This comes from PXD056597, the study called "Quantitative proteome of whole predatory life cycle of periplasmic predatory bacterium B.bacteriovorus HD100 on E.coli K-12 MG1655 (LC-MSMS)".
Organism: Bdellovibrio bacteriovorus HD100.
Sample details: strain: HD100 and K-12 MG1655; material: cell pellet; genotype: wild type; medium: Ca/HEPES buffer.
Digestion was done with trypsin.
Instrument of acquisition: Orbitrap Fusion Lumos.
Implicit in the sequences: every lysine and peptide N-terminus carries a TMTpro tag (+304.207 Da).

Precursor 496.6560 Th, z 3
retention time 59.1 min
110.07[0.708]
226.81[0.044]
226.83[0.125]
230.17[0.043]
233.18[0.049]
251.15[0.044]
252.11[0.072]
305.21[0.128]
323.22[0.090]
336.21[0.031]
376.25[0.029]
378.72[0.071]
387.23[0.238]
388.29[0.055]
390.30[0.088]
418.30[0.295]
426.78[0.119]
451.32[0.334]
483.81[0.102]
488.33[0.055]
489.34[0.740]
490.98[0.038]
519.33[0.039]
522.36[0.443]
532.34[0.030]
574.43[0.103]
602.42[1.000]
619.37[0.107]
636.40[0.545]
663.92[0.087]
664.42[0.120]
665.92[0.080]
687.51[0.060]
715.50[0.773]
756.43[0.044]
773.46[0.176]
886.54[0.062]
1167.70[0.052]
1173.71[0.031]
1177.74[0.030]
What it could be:
  IAILHNAK: 0.99
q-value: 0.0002
From protein: histidine kinase (Bd2576, Q6MK37)
Species: Bdellovibrio bacteriovorus
Assigned peaks:
  602.42 b3+
  715.50 b4+
  489.34 b2+
  110.07 immonium H
  636.40 y3+
  522.36 y2+
  451.32 y1+
  418.30 b1+
  387.23 y4++
  773.46 y4+
  305.21 cleaved tag
  426.78 b5++
  619.37 y3-NH3+
  574.43 a3+
  483.81 b6++
  390.30 a1+
  252.11 internal HN
  378.72 y4-NH3++
  886.54 y5+
  687.51 a4+
  756.43 y4-NH3+
  251.15 internal LH
  519.33 b7++
  490.98 prec-NH3+++